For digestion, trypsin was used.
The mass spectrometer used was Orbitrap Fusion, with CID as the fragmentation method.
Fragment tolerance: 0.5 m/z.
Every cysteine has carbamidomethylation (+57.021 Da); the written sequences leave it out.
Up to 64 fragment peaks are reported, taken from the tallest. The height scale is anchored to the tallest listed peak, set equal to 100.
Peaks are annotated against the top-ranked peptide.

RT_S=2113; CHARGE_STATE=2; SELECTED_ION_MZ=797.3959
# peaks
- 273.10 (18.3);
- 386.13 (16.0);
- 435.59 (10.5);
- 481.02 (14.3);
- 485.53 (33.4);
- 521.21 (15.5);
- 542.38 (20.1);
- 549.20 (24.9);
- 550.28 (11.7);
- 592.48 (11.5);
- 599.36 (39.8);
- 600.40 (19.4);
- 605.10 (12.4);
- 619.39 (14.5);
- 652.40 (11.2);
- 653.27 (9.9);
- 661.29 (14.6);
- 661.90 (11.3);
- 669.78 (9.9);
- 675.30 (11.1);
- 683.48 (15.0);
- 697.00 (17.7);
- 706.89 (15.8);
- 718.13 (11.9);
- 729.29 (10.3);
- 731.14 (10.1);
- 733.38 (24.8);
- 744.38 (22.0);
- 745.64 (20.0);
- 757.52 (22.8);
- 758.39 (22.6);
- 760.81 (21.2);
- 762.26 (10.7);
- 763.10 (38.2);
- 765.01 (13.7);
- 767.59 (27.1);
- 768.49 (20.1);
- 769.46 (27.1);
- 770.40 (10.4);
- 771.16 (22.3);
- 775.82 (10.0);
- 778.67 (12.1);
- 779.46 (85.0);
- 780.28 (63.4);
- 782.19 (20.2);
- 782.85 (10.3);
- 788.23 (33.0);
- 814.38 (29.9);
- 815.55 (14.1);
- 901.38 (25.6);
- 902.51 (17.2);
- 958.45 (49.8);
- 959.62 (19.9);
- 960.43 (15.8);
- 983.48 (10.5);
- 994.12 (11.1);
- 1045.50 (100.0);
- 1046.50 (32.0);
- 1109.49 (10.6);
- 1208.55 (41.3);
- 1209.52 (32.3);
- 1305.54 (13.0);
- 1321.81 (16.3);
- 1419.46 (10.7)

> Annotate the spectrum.
485.53 [y4]; 542.38 [y5]; 599.36 [y6]; 757.52 [y8]; 814.38 [y9]; 901.38 [y10]; 958.45 [y11]; 1045.50 [y12]; 1208.55 [y13]; 605.10 [y13++]; 1321.81 [y14]; 661.29 [y14++]; 697.00 [y15++]; 273.10 [b3]; 386.13 [b4]; 549.20 [b5]; 1109.49 [b13]; 1305.54 [b15]; 1419.46 [b16]; 619.39 [b6-NH3]; 675.30 [b7-H2O]; 762.26 [b8-H2O]; 521.21 [a5]; 788.23 [precursor-H2O++]; 550.28 [b5 M+1]; 600.40 [y6 M+1]; 815.55 [y9 M+1]; 902.51 [y10 M+1]; 959.62 [y11 M+1]; 1046.50 [y12 M+1]; 1209.52 [y13 M+1]

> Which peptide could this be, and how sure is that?
SNALYSGSGGTGGPVNR (confidence 99%)

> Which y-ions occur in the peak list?
y4, y5, y6, y8, y9, y10, y11, y12, y13, y14 and y15.

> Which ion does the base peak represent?
mz=1045.50; ion=y12; description=the last 12 residues (SGSGGTGGPVNR), charge 1+

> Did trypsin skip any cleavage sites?
None.